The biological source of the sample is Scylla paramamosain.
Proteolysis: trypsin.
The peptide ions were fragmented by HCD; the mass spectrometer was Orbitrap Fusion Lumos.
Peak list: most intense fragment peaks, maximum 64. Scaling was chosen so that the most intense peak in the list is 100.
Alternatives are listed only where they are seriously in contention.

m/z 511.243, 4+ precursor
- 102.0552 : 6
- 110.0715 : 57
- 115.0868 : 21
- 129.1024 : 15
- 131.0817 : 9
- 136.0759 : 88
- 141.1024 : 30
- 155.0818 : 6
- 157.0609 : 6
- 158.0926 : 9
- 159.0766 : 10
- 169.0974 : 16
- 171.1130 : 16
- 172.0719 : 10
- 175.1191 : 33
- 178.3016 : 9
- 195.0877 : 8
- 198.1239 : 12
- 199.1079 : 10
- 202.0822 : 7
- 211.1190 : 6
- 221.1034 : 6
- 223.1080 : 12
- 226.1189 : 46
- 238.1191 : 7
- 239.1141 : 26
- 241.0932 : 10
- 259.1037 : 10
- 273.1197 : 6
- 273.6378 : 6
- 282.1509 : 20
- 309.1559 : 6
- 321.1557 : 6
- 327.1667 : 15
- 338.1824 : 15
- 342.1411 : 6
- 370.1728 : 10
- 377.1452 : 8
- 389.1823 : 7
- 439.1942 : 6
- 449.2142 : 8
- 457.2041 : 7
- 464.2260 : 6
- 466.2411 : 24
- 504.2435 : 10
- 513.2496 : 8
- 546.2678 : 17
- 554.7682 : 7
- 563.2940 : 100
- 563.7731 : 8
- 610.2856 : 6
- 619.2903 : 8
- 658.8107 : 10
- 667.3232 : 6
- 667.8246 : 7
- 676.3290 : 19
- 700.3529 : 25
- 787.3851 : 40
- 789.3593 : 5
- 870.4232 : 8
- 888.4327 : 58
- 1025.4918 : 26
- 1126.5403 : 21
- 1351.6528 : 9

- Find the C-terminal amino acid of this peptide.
  It is arginine (R).

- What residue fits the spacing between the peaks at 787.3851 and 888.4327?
  Peak-to-peak difference 101.0476; matches threonine (T), residue mass 101.0477.

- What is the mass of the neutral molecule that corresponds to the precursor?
  Mass (neutral) 2040.943 Da, computed as (m/z − 1.00728) × 4.

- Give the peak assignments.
  110.07 → imm. H
131.08 → int TG-CO
136.08 → imm. Y
141.10 → a2
158.09 → y1-NH3
159.08 → int TG
169.10 → b2
171.11 → int PT-CO
172.07 → int GN
175.12 → y1
198.12 → int PQ-CO
199.11 → int PT
202.08 → int NS
211.12 → int TH-CO
221.10 → int TH-H2O
226.12 → int PQ
239.11 → int TH
241.09 → int GNS-H2O
259.10 → int GNS
273.12 → int TGN
273.64 → y4-NH3++
282.15 → y4++
309.16 → b4-H2O
321.16 → y2-NH3
327.17 → b4
338.18 → y2
370.17 → int PTGN
389.18 → int YPQ
449.21 → y3-NH3
457.20 → int PTGNS
464.23 → int PQTH
466.24 → y3
504.24 → y8-H2O++
513.25 → y8++
546.27 → y4-NH3
554.77 → y9-H2O++
563.29 → y4
563.77 → y9++
667.32 → y11-H2O++
667.82 → y11-H2O++ isotope
676.33 → y11++
700.35 → y5
787.39 → y6
870.42 → y7-H2O
888.43 → y7
1025.49 → y8
1126.54 → y9
1351.65 → y11

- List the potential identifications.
  - APTGNSYPQTHTSHPQYR (near certain)

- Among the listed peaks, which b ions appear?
  b2 and b4.

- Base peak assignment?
  Ion y4 is the peak at m/z 563.2940: the last 4 residues (PQYR), charge 1+.

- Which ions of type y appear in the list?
  y1, y2, y3, y4, y5, y6, y7, y8, y9 and y11.

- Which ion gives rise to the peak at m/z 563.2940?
  Assignment for m/z 563.2940: y4, i.e. the last 4 residues (PQYR), charge 1+.